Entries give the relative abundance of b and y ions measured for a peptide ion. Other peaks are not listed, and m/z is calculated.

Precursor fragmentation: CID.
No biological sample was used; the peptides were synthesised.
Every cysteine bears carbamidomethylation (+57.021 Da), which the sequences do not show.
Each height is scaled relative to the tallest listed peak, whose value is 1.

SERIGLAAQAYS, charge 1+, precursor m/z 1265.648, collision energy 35
• 1178.616, 0.61 [y11]
• 1160.606, 0.64 [b11]
• 1049.574, 1.00 [y10]
• 997.543, 0.18 [b10]
• 926.505, 0.13 [b9]
• 893.473, 0.03 [y9]
• 798.447, 0.06 [b8]
• 780.389, 0.01 [y8]
• 727.410, 0.07 [b7]
• 656.373, 0.03 [b6]
• 543.289, 0.02 [b5]
• 539.246, 0.01 [y5]
• 486.267, 0.02 [b4]
• 468.209, 0.01 [y4]
• 373.183, 0.04 [b3]

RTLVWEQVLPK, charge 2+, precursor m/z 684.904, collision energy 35
• 1212.699, 0.02 [y10]
• 1125.641, 1.00 [b9]
• 1012.557, 0.24 [b8]
• 913.489, 0.13 [b7]
• 899.499, 0.03 [y7]
• 785.430, 0.09 [b6]
• 713.419, 0.01 [y6]
• 656.388, 0.23 [b5]
• 584.377, 0.06 [y5]
• 563.324, 0.01 [b9(2+)]
• 506.782, 0.06 [b8(2+)]
• 470.309, 0.07 [b4]
• 457.248, 0.04 [b7(2+)]
• 456.318, 0.01 [y4]
• 393.219, 0.02 [b6(2+)]
• 371.240, 0.01 [b3]
• 357.250, 0.06 [y3]
• 244.166, 0.25 [y2]

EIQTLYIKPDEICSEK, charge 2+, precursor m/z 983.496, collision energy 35
• 1819.878, 0.05 [b15]
• 1690.836, 0.02 [b14]
• 1603.804, 0.05 [b13]
• 1595.799, 0.09 [y13]
• 1494.751, 0.13 [y12]
• 1443.773, 0.06 [b12]
• 1381.667, 1.00 [y11]
• 1330.689, 0.08 [b11]
• 1218.604, 0.62 [y10]
• 1201.646, 0.21 [b10]
• 1105.519, 0.95 [y9]
• 977.424, 0.49 [y8]
• 918.974, 0.16 [y15(2+)]
• 910.443, 0.02 [b15(2+)]
• 880.372, 0.07 [y7]
• 862.432, 0.28 [y14(2+)]
• 861.472, 0.16 [b7]
• 798.403, 0.19 [y13(2+)]
• 765.345, 0.42 [y6]
• 748.388, 0.35 [b6]
• 747.879, 0.09 [y12(2+)]
• 722.390, 0.01 [b12(2+)]
• 691.337, 0.03 [y11(2+)]
• 636.302, 0.19 [y5]
• 601.327, 0.03 [b10(2+)]
• 585.324, 0.10 [b5]
• 553.263, 0.02 [y9(2+)]
• 523.218, 0.16 [y4]
• 489.216, 0.07 [y8(2+)]
• 472.240, 0.07 [b4]
• 371.193, 0.02 [b3]
• 363.187, 0.03 [y3]

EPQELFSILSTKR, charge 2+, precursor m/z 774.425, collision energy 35
• 1373.731, 0.08 [b12]
• 1321.747, 0.04 [y11]
• 1245.636, 0.02 [b11]
• 1193.689, 0.12 [y10]
• 1144.589, 0.02 [b10]
• 1064.646, 0.29 [y9]
• 1057.556, 0.08 [b9]
• 951.562, 0.77 [y8]
• 944.472, 0.06 [b8]
• 831.388, 0.06 [b7]
• 804.494, 0.63 [y7]
• 744.356, 0.29 [b6]
• 717.462, 0.33 [y6]
• 709.904, 1.00 [y12(2+)]
• 687.369, 0.06 [b12(2+)]
• 661.377, 0.33 [y11(2+)]
• 604.378, 0.54 [y5]
• 597.288, 0.21 [b5]
• 532.827, 0.06 [y9(2+)]
• 491.294, 0.56 [y4]
• 484.204, 0.04 [b4]
• 404.262, 0.12 [y3]
• 402.751, 0.02 [y7(2+)]
• 355.161, 0.06 [b3]
• 303.214, 0.08 [y2]

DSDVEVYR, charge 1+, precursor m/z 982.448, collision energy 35
• 867.421, 0.84 [y7]
• 808.336, 0.02 [b7]
• 780.389, 0.06 [y6]
• 665.362, 1.00 [y5]
• 645.273, 0.02 [b6]
• 546.204, 0.04 [b5]
• 437.251, 0.14 [y3]
• 417.162, 0.03 [b4]
• 338.182, 0.02 [y2]

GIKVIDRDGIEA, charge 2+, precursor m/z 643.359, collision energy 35
• 1067.621, 0.06 [b10]
• 987.511, 0.19 [y9]
• 954.537, 0.02 [b9]
• 897.515, 0.06 [b8]
• 888.442, 0.26 [y8]
• 782.488, 0.04 [b7]
• 775.358, 0.14 [y7]
• 660.331, 0.10 [y6]
• 626.387, 0.21 [b6]
• 614.848, 0.04 [y11(2+)]
• 598.835, 1.00 [b11(2+)]
• 558.306, 0.28 [y10(2+)]
• 534.314, 0.11 [b10(2+)]
• 511.360, 0.09 [b5]
• 504.230, 0.02 [y5]
• 477.772, 0.02 [b9(2+)]
• 449.261, 0.05 [b8(2+)]
• 398.276, 0.14 [b4]
• 330.669, 0.01 [y6(2+)]
• 313.697, 0.01 [b6(2+)]
• 299.208, 0.02 [b3]

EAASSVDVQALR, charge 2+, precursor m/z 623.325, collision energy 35
• 1071.532, 0.06 [b11]
• 1045.564, 0.10 [y10]
• 974.527, 0.25 [y9]
• 958.448, 0.04 [b10]
• 887.411, 0.40 [b9]
• 800.462, 0.41 [y7]
• 759.352, 0.06 [b8]
• 701.394, 1.00 [y6]
• 660.284, 0.05 [b7]
• 586.367, 0.20 [y5]
• 558.804, 0.03 [y11(2+)]
• 545.257, 0.09 [b6]
• 523.285, 0.13 [y10(2+)]
• 487.299, 0.51 [y4]
• 446.188, 0.04 [b5]
• 359.240, 0.29 [y3]
• 288.203, 0.13 [y2]
• 272.124, 0.04 [b3]
• 201.087, 0.02 [b2]
• 175.119, 0.01 [y1]

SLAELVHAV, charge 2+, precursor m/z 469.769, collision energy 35
• 821.452, 0.04 [b8]
• 750.414, 0.05 [b7]
• 738.414, 1.00 [y7]
• 667.377, 0.23 [y6]
• 613.356, 0.15 [b6]
• 538.335, 0.19 [y5]
• 514.287, 0.16 [b5]
• 426.253, 0.08 [y8(2+)]
• 425.251, 0.28 [y4]
• 411.229, 0.06 [b8(2+)]
• 401.203, 0.10 [b4]
• 369.711, 0.09 [y7(2+)]
• 326.182, 0.25 [y3]
• 272.160, 0.11 [b3]
• 201.123, 0.38 [b2]
• 189.123, 0.02 [y2]